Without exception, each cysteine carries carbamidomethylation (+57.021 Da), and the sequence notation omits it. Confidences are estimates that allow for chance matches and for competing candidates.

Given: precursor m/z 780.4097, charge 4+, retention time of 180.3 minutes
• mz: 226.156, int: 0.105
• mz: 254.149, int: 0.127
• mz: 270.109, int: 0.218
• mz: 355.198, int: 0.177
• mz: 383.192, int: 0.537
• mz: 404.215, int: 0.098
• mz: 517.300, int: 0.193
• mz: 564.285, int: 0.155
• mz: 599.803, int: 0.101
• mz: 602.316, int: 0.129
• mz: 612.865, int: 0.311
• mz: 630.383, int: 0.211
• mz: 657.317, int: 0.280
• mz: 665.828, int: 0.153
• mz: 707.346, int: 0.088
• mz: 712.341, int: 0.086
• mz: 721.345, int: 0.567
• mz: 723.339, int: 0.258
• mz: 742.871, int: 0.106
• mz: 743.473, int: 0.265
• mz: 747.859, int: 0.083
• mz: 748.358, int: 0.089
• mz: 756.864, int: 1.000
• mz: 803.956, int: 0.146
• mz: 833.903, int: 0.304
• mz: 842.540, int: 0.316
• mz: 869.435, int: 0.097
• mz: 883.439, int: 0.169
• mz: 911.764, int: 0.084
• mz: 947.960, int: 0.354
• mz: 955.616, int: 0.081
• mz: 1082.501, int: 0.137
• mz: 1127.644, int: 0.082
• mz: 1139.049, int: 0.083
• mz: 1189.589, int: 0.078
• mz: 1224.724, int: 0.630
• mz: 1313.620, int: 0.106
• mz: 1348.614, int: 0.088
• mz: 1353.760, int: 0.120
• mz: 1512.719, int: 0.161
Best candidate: HGQRITFTGEADQAPGVEPGDIVLLLQEK (very high)
Mods: none
Monoisotopic mass: 3117.6095 Da
Error: +0.1 ppm
Backbone bonds with an ion: 14 of 28
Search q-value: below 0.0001
Source protein: DnaJ homolog subfamily A member 2 (Dnaja2, Q9QYJ0)
Protein positions: 227-255
Order taken from the database: H1-E10, P15-G16, P19-D21, Q27-K29
Interpreted peaks:
• mz: 226.156, int: 0.105 none
• mz: 254.149, int: 0.127 int(PGV)
• mz: 270.109, int: 0.218 int(PGD)
• mz: 355.198, int: 0.177 none
• mz: 383.192, int: 0.537 int(PGVE)
• mz: 404.215, int: 0.098 y(3)+
• mz: 517.300, int: 0.193 y(4)+
• mz: 564.285, int: 0.155 b(10)++
• mz: 599.803, int: 0.101 b(11)++
• mz: 602.316, int: 0.129 none
• mz: 612.865, int: 0.311 y(11)++
• mz: 630.383, int: 0.211 y(5)+
• mz: 657.317, int: 0.280 b(12)++
• mz: 665.828, int: 0.153 none
• mz: 707.346, int: 0.088 none
• mz: 712.341, int: 0.086 b(13)-H2O++
• mz: 721.345, int: 0.567 b(13)++
• mz: 723.339, int: 0.258 none
• mz: 742.871, int: 0.106 none
• mz: 743.473, int: 0.265 y(6)+
• mz: 747.859, int: 0.083 b(14)-H2O++
• mz: 748.358, int: 0.089 b(14)-NH3++
• mz: 756.864, int: 1.000 b(14)++
• mz: 803.956, int: 0.146 y(15)++
• mz: 833.903, int: 0.304 b(16)++
• mz: 842.540, int: 0.316 y(7)+
• mz: 869.435, int: 0.097 none
• mz: 883.439, int: 0.169 b(17)++
• mz: 911.764, int: 0.084 none
• mz: 947.960, int: 0.354 b(18)++
• mz: 955.616, int: 0.081 y(8)+
• mz: 1082.501, int: 0.137 b(21)++
• mz: 1127.644, int: 0.082 none
• mz: 1139.049, int: 0.083 b(22)++
• mz: 1189.589, int: 0.078 none
• mz: 1224.724, int: 0.630 y(11)+
• mz: 1313.620, int: 0.106 b(12)+
• mz: 1348.614, int: 0.088 none
• mz: 1353.760, int: 0.120 y(12)+
• mz: 1512.719, int: 0.161 b(14)+

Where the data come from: Origin (species): Mus musculus. The proteins underwent trypsin digestion. Measured on Q Exactive (HCD).